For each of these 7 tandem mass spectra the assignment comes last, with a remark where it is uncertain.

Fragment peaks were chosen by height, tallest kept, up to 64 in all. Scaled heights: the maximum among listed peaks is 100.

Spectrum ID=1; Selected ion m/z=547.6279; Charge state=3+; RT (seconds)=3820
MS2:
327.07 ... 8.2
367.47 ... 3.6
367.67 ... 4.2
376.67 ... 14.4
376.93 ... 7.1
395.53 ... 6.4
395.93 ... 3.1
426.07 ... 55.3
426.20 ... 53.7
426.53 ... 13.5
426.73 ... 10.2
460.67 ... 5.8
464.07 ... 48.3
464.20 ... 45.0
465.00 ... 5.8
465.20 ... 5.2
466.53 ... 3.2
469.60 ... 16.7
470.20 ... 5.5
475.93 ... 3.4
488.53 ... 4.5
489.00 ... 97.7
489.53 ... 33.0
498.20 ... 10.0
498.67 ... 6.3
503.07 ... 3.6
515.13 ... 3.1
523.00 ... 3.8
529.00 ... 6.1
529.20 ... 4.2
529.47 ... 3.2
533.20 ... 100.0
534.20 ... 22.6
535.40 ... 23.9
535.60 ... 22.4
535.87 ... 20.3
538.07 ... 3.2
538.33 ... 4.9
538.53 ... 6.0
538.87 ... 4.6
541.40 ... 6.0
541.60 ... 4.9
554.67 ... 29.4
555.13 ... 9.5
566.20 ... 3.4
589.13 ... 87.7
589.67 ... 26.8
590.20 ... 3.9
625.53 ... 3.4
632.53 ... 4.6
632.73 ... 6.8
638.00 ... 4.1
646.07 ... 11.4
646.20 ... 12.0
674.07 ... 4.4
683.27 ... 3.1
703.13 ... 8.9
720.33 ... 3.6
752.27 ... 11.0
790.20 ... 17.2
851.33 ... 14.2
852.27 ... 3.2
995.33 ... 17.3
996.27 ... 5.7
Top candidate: [TMTpro]-NFWVSGLS[Dehydrated]STTR
ID confidence: 90%
Mods: a TMTpro tag on the N-terminus and dehydration on S8
Chemical formula: C68[13C]7H114N18[15N]2O21
Backbone bonds with an ion: 9 of 11
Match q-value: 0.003
Species: Homo sapiens
Measured neutral mass: 1639.862 Da
Annotation:
533.20  y5
489.00  b6-H2O++
589.13  b8++
426.07  b4++
464.07  y4
554.67  b7++
534.20  y5 isotope
995.33  b6
790.20  y8
851.33  b4
646.20  y6
752.27  b3
498.20  b6++
703.13  y7
632.73  b9++
395.53  y8++
996.27  b6 isotope
566.20  b2
852.27  b4 isotope
515.13  y5-H2O
683.27  b10++

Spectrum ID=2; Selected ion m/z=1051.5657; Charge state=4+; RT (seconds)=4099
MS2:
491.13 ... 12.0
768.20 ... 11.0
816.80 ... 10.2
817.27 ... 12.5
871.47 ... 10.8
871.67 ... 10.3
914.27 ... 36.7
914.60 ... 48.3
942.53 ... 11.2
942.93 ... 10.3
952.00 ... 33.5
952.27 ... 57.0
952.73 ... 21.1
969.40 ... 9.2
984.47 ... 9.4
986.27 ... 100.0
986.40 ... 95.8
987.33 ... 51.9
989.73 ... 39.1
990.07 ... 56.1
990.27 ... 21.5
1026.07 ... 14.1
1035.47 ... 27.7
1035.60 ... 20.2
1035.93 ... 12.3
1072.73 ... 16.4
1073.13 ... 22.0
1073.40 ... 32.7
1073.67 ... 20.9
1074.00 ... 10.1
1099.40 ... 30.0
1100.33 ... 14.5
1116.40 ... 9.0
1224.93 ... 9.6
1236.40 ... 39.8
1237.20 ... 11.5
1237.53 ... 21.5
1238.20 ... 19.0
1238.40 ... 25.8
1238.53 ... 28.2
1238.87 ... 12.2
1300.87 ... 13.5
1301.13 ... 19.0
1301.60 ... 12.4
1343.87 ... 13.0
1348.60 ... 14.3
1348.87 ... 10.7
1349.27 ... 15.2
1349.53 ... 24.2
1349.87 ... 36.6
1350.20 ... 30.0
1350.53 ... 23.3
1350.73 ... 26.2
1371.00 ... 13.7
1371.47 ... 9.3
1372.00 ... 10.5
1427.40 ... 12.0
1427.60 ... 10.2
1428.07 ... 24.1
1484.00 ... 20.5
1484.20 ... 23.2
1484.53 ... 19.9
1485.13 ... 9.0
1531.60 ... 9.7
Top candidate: [TMTpro]-ADNK[TMTpro]FNK[TMTpro]EQQNAFYEILHLPNLTEEQR isolated at M+1
ID confidence: 20%
Other contenders: [TMTpro]-ADNK[TMTpro]FNK[TMTpro]EQQN[Deamidated]AFYEILHLPNLTEEQR (confidence 15%); [TMTpro]-ADNK[TMTpro]FN[Deamidated]K[TMTpro]EQQNAFYEILHLPNLTEEQR (confidence 5%); [TMTpro]-ADNK[TMTpro]FNK[TMTpro]EQ[Deamidated]QNAFYEILHLPNLTEEQR (confidence 5%); anything else (confidence 55%)
Measured neutral mass: 4202.234 Da (M+1 peak)
Annotation (best match):
986.27  y8
1236.40  y10
989.73  b17+++
914.27  b15+++
1349.87  y11
1099.40  y9
1484.20  b17++
1100.33  y9 isotope
1371.00  b15++
1300.87  b25+++
1427.40  b16++
491.13  b2
1237.20  y10 isotope
816.80  b13+++
1224.93  b13++

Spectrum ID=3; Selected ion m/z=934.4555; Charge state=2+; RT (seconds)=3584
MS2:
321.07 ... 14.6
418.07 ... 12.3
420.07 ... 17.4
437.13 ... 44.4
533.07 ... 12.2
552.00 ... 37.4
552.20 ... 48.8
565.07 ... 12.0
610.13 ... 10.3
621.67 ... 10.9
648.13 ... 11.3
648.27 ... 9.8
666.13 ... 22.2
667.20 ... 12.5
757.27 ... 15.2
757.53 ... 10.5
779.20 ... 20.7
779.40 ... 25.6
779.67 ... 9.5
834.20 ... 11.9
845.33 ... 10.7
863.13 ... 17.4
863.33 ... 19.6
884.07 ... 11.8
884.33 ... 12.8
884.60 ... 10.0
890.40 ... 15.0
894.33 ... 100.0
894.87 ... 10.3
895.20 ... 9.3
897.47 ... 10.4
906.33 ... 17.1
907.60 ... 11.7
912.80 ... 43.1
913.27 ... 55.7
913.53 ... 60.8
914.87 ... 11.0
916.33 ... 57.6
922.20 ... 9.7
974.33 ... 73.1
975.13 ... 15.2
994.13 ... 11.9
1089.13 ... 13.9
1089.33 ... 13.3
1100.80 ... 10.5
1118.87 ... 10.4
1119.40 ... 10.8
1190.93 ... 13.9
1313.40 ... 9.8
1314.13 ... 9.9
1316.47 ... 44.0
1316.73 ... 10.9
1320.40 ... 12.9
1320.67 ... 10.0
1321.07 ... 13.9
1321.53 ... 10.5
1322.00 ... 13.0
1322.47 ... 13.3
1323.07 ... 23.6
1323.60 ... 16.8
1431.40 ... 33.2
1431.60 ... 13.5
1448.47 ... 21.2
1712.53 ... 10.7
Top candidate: [TMTpro]-DVFLN[Deamidated]GSYN[Deamidated]DYVR
ID confidence: 99%
Mods: a TMTpro tag on the N-terminus, deamidation on N5 and deamidation on N9
Chemical formula: C78[13C]7H123N17[15N]2O28
Backbone bonds with an ion: 6 of 12
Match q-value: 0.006
Species: Homo sapiens
Measured neutral mass: 1866.896 Da
Annotation:
894.33  b5
974.33  y8
552.20  y4
437.13  y3
1316.47  b9
1431.40  b10
779.40  b4
666.13  b3
1448.47  y12
420.07  b1
1089.13  y9
648.13  b3-H2O

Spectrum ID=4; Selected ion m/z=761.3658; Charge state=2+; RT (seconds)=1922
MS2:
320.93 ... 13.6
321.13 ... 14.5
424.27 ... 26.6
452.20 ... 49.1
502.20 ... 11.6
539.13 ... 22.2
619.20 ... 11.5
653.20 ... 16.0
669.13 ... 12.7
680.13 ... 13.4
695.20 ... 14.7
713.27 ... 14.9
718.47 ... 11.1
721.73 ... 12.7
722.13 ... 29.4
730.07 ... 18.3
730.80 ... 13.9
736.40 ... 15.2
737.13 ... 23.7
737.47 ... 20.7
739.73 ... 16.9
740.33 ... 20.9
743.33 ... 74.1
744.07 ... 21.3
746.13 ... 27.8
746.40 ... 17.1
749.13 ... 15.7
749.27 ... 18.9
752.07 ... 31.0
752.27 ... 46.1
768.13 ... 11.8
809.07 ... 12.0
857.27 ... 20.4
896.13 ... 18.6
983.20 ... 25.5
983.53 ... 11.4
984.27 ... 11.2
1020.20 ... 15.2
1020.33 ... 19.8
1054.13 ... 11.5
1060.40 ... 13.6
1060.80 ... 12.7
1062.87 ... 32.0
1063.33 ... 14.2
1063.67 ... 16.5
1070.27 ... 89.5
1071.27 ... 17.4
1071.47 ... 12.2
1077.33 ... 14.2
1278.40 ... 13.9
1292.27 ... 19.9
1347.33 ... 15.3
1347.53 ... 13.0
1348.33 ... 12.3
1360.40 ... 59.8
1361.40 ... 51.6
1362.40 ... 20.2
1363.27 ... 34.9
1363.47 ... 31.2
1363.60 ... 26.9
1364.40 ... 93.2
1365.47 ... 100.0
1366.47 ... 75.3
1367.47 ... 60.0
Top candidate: [TMTpro]-FSSSSGYGGGSS[Dehydrated]R
ID confidence: 60%
Other contenders: [TMTpro]-FSSSSGYGGGS[Dehydrated]SR (confidence 30%)
Same sequence; the site is what is uncertain.
Species: Homo sapiens
Measured neutral mass: 1520.717 Da
Annotation (best match):
1070.27  y12
452.20  b1
752.27  prec-H2O++
722.13  y8
424.27  a1
983.20  y11
539.13  b2
857.27  b6
1020.33  b7
896.13  y10
1071.27  y12 isotope
1347.33  b12
713.27  b4
695.20  b4-H2O
1077.33  b8
1278.40  b11
809.07  y9
502.20  y6

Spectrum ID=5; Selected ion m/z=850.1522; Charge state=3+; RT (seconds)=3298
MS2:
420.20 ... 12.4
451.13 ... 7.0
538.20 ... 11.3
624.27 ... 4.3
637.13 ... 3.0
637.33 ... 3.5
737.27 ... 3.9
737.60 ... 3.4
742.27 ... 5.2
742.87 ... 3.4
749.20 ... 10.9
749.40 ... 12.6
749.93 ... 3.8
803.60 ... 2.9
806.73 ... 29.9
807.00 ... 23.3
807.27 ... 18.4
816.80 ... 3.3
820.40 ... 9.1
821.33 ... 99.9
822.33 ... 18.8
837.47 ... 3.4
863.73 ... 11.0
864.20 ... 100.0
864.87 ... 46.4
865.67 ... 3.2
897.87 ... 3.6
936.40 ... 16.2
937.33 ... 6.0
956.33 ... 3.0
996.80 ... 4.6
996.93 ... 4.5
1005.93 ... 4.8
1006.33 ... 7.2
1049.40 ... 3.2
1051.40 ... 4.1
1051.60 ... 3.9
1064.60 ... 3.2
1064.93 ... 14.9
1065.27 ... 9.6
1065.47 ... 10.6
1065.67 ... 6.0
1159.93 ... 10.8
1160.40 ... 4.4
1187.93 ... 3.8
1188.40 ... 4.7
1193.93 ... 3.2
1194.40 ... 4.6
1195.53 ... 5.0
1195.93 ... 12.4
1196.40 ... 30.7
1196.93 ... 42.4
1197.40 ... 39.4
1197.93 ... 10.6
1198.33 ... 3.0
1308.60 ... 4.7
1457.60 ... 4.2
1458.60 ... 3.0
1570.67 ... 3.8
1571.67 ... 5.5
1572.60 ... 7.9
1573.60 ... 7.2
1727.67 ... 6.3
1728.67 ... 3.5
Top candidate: [TMTpro]-N[Deamidated]GFIQSLK[TMTpro]DDPSVSK[TMTpro]
ID confidence: 99%
Mods: a TMTpro tag on the N-terminus, deamidation on N1, a TMTpro tag on K8 and a TMTpro tag on K15
Chemical formula: C95[13C]21H189N21[15N]6O35
Backbone bonds with an ion: 10 of 14
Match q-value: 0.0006
Species: Staphylococcus aureus
Measured neutral mass: 2547.435 Da
Annotation:
864.20  b10++
821.33  y5
806.73  b9++
822.33  y5 isotope
936.40  y6
1064.93  y14++
749.40  b8++
420.20  b1
538.20  y2
1065.47  b7
451.13  y1
937.33  y6 isotope
742.27  y8++
1005.93  b13++
996.93  b13-H2O++
624.27  b3
1051.40  y7
737.27  b4
637.33  y3
1049.40  b14++
956.33  b12++

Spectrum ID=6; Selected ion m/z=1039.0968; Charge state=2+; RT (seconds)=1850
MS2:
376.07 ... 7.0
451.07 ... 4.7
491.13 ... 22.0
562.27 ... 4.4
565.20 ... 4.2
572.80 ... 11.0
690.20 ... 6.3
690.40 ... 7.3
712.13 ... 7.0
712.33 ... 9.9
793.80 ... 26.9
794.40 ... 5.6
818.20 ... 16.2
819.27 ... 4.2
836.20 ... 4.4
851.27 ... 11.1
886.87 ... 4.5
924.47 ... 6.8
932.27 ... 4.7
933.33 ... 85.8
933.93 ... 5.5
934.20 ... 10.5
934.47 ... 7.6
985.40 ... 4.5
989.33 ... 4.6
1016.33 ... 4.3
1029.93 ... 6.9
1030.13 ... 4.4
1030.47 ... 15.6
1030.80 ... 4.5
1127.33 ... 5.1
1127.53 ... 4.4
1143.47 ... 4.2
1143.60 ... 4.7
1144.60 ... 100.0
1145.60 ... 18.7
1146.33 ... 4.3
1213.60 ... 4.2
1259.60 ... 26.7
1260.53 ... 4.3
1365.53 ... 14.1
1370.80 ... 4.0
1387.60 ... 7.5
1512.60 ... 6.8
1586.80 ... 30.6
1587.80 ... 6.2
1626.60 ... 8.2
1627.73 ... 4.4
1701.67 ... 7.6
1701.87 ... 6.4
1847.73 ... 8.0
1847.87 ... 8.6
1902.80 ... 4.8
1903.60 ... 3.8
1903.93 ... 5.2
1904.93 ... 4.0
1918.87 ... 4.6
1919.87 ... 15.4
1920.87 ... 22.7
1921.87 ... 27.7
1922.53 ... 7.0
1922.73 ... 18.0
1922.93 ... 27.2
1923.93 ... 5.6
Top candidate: [TMTpro]-ADAQQN[Deamidated]K[TMTpro]FNK[TMTpro]
ID confidence: 99%
Mods: a TMTpro tag on the N-terminus, deamidation on N6, a TMTpro tag on K7 and a TMTpro tag on K10
Chemical formula: C73[13C]21H152N18[15N]6O27
Backbone bonds with an ion: 9 of 9
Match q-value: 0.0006
Species: Staphylococcus aureus
Measured neutral mass: 2076.179 Da
Annotation:
1144.60  y4
933.33  b6
1586.80  y8
793.80  y8++
1259.60  y5
491.13  b2
1145.60  y4 isotope
818.20  b5
1365.53  b7
851.27  y9++
712.33  y3
1626.60  b9
1701.67  y9
1387.60  y6
376.07  b1
1029.93  prec-H2O++
1512.60  b8
690.20  b4
1587.80  y8 isotope
451.07  y1
562.27  b3
1127.53  y4-NH3
1627.73  b9 isotope
1260.53  y5 isotope
819.27  b5 isotope
565.20  y2

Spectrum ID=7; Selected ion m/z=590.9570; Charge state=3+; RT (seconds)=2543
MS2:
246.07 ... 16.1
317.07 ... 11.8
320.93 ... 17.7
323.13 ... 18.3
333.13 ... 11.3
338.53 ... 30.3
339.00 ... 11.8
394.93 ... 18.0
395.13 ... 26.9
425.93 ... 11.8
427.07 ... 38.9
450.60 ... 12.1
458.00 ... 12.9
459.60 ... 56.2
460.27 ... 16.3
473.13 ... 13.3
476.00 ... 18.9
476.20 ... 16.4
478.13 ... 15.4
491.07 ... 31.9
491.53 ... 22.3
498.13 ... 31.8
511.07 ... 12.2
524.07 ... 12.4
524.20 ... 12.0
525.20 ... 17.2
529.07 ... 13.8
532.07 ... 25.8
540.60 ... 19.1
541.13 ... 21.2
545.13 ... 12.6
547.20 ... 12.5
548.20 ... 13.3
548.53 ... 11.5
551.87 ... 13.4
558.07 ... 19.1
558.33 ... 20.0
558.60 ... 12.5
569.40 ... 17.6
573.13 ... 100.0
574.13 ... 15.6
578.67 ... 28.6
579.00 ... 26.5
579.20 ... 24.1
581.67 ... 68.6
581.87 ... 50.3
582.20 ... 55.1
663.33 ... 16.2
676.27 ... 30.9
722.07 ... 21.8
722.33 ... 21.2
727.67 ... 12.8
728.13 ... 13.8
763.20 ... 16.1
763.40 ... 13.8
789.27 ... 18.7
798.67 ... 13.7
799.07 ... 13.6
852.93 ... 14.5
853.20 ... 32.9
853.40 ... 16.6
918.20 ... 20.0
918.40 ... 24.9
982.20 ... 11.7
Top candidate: [TMTpro]-EK[Glutaryl]LEMEM[Oxidation]EAAR
ID confidence: 75%
Other contenders: anything else (confidence 25%)
Measured neutral mass: 1769.849 Da
Annotation:
459.60  b4++
427.07  y7++
853.20  y7
676.27  b2
338.53  b2++
395.13  b3++
918.40  b4
491.53  y8++
722.07  y6
789.27  b3
525.20  b5++
663.33  b7++
763.20  b9++
246.07  y2
798.67  b10++
548.20  y9++
727.67  b8++
317.07  y3
982.20  y8

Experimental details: The sample derives from Homo sapiens. The study identifies regulators of human primed-to-naïve pluripotent stem cell reprogramming using a genome-wide CRISPR screen. The mass spectrometry part uses qPLEX-RIME to compare chromatin-bound interactors of the PRC1.3 subunit PCGF3 in primed cells, primed cells after 48 hours in 5i/L/A reprogramming medium, naïve cells and primed cells lacking PCGF3/5, multiplexed with TMT 16-plex. Experimental condition: material: pluripotent stem cell chromatin; extract: anti-PCGF3+5 chromatin immunoprecipitation (RIME). The enzyme used for digestion was trypsin. Spectra were acquired by CID fragmentation; the instrument was Orbitrap Fusion Lumos. Fragment tolerance: 0.5 m/z.